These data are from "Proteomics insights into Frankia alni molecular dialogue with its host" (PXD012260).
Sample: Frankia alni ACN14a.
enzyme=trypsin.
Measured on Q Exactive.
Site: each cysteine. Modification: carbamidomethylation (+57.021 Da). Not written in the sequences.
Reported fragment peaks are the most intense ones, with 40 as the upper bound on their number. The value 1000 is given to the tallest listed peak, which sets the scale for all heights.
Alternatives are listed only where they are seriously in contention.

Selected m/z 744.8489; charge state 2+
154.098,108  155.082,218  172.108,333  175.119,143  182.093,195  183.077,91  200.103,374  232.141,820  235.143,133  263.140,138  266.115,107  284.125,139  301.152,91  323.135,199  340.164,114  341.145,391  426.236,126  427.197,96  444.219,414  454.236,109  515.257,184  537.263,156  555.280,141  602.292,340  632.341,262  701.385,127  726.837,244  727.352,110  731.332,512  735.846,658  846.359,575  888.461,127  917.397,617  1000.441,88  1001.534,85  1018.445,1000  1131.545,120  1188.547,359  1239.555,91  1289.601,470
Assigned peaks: 175.119: y1 +R, 232.141: y2 +G, 444.219: y4 +PD, 515.257: y5 +A, 602.292: y6 +S, 731.332: y7 +E, 846.359: y8 +D, 917.397: y9 +A, 1018.445: y10 +T, 1188.547: y12 +GL, 1289.601: y13 +T, 200.103: b2 +QA, 301.152: b3 +T, 427.197: y4-NH3, 1000.441: y10-H2O, 182.093: b2-H2O, 183.077: b2-NH3, 284.125: b3-NH3, 340.164: b4-H2O, 341.145: b4-NH3, 454.236: b5-NH3, 555.280: b6-NH3, 1239.555: b13-H2O, 172.108: a2, 735.846: p-H2O++
ID: QATGLTADESAPDGR 99%
Modifications: none; Chemical formula: C59H97N19O26; Explained intensity: 79%; Backbone bonds with an ion: 11 of 14; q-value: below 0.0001; From protein: Adenylate cyclase (FRAAL0057, Q0RUJ9); Residues whose order the peaks leave open: Q1-A2, G4-L5, P12-D13